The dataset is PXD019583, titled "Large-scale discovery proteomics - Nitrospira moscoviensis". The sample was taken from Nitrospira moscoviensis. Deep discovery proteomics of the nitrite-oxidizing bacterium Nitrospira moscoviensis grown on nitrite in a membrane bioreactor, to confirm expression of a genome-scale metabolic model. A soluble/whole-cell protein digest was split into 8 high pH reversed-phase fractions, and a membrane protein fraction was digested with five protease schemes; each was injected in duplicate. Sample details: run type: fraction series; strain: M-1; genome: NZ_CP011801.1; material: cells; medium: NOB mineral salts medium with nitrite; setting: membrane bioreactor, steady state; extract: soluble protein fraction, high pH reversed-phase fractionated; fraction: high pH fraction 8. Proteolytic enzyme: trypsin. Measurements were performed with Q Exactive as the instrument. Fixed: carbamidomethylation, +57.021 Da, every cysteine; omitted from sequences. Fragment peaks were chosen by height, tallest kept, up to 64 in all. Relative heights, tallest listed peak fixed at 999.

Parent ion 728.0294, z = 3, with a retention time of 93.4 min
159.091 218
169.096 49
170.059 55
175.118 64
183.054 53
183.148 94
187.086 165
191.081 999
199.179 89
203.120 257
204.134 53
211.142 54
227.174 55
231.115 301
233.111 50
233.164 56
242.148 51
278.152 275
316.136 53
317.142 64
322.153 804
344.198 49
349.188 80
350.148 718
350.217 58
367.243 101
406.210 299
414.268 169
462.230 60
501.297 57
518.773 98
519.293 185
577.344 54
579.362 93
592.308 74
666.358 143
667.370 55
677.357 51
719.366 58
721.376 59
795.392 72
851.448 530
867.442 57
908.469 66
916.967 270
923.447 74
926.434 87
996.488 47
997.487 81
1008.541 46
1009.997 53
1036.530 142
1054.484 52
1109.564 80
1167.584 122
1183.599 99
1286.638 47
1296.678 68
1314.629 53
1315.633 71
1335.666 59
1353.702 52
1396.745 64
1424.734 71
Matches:
  YWMPLRPESDGALFLGAMK: secure, 99%
Chemical formula: C101H152N24O26S2; Theoretical neutral mass: 2181.0751 Da; Share of listed intensity explained: 45%; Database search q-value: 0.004; Protein's organism: Nitrospira moscoviensis; Order not shown by the fragments: Y1-W2, P4-E8, S9-L13, M18-K19
Annotated peaks: 159.09 = immonium W; 183.15 = int(PL-CO); 211.14 = int(PL); 242.15 = int(GAL); 278.15 = y2+; 322.15 = a2+; 349.19 = y3+; 350.15 = b2+; 367.24 = int(PLR); 406.21 = y4+; 519.29 = y5+; 666.36 = y6+; 851.45 = y16++; 916.97 = y17++; 1109.56 = y11+